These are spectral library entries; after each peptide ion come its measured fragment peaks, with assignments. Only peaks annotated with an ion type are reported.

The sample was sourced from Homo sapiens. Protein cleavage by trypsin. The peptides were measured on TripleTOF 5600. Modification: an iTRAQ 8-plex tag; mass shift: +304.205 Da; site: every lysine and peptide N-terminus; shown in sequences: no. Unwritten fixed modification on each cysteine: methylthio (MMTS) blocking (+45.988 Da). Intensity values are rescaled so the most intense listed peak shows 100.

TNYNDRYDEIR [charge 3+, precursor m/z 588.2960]
[912.44] 8 <b5>
[851.43] 7 <y6>
[797.41] 3 <b4>
[738.35] 15 <b9 2+>
[729.82] 7 <b9-NH3 2+>
[695.33] 16 <y5>
[673.83] 17 <b8 2+>
[532.28] 10 <y4>
[520.30] 24 <b2>
[435.20] 6 <int. DRY>
[417.25] 19 <y3>
[406.26] 11 <b1>
[305.21] 18 <whole tag>
[288.21] 100 <y2>
[271.18] 9 <y2-NH3>
[175.12] 67 <y1>
[158.09] 25 <y1-NH3>
[136.08] 44 <imm Y>
Estimated probability: 99%

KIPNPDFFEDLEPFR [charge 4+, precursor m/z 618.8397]
[1199.56] 13 <y9>
[850.60] 13 <b2>
[776.41] 30 <y6>
[737.52] 44 <b1>
[661.37] 44 <y5>
[637.40] 25 <b6 2+>
[548.29] 22 <y4>
[531.34] 34 <b4 2+>
[425.80] 36 <b2 2+>
[419.25] 100 <y3>
[402.21] 22 <y3-NH3>
[360.16] 14 <int. PDF>
[175.12] 43 <y1>
Estimated probability: 99%